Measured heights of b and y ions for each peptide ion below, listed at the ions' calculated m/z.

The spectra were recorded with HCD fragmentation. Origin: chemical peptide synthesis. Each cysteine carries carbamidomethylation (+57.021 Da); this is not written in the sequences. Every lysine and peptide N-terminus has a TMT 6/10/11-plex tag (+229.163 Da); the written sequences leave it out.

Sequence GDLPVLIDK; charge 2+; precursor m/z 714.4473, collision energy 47
287.1917[7] [b1]
376.2757[33] [y1]
402.2186[100] [b2]
491.3027[8] [y2]
515.3027[19] [b3]
604.3867[5] [y3]
612.3555[10] [b4]
711.4238[9] [b5]
717.4708[4] [y4]
824.5079[4] [b6]
913.5920[3] [y6]

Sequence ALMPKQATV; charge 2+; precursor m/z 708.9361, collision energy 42
219.1339[3] [y2]
301.2073[89] [b1]
414.2914[100] [b2]
418.2296[1] [y4]
500.3249[15] [b5²⁺]
545.3318[66] [b3]
564.3542[19] [b6²⁺]
599.8727[9] [b7²⁺]
642.3846[2] [b4]
650.3966[7] [b8²⁺]
775.4875[4] [y5]
872.5403[36] [y6]
1003.5807[7] [y7]
1116.6648[5] [y8]

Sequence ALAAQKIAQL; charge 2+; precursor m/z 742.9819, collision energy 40
132.1019[1] [y1]
260.1605[2] [y2]
301.2073[100] [b1]
331.1976[1] [y3]
414.2914[62] [b2]
485.3285[53] [b3]
521.3447[71] [b6²⁺]
556.3656[33] [b4]
577.8867[32] [b7²⁺]
613.4053[22] [b8²⁺]
677.4346[9] [b9²⁺]
684.4242[24] [b5]
801.5396[7] [y5]
929.5981[4] [y6]
1000.6353[10] [y7]
1041.6821[3] [b6]
1071.6724[9] [y8]
1184.7565[4] [y9]

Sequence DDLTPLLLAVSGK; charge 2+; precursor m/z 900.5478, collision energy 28
345.1971[19] [b1]
376.2757[14] [y1]
433.2972[24] [y2]
460.2241[77] [b2]
520.3292[49] [y3]
563.8735[3] [y9²⁺]
573.3082[41] [b3]
619.3976[28] [y4]
674.3558[100] [b4]
690.4348[36] [y5]
803.5188[33] [y6]
884.4927[21] [b6]
916.6029[18] [y7]
997.5767[28] [b7]
1029.6869[2] [y8]
1110.6608[22] [b8]
1126.7397[87] [y9]
1181.6979[19] [b9]
1227.7874[18] [y10]
1280.7664[18] [b10]
1340.8715[29] [y11]
1367.7983[5] [b11]

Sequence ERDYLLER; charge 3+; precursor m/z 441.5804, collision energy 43
175.1190[100] [y1]
258.1606[18] [b2²⁺]
304.1616[23] [y2]
315.6741[71] [b3²⁺]
359.2128[14] [b1]
397.2057[24] [b4²⁺]
417.2456[47] [y3]
453.7478[16] [b5²⁺]
482.7642[3] [y7²⁺]
510.2898[5] [b6²⁺]
515.3139[2] [b2]
530.3297[21] [y4]
574.8111[3] [b7²⁺]
630.3409[2] [b3]
693.3930[12] [y5]
793.4042[2] [b4]
808.4199[6] [y6]
906.4882[2] [b5]

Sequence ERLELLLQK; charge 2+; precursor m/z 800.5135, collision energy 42
359.2128[15] [b1]
376.2757[100] [y1]
492.3080[5] [b6²⁺]
504.3343[43] [y2]
515.3139[26] [b2]
617.4184[31] [y3]
621.4108[15] [y8²⁺]
628.3979[7] [b3]
730.5024[12] [y4]
757.4406[22] [b4]
843.5865[11] [y5]
870.5247[8] [b5]
983.6087[14] [b6]
1085.7131[7] [y7]
1096.6927[9] [b7]
1224.7513[11] [b8]

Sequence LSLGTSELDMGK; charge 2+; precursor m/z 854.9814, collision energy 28
343.2543[67] [b1]
543.3704[33] [b3]
564.3377[100] [y3]
1145.6251[67] [b9]
1166.5924[33] [y9]
1366.7085[33] [y11]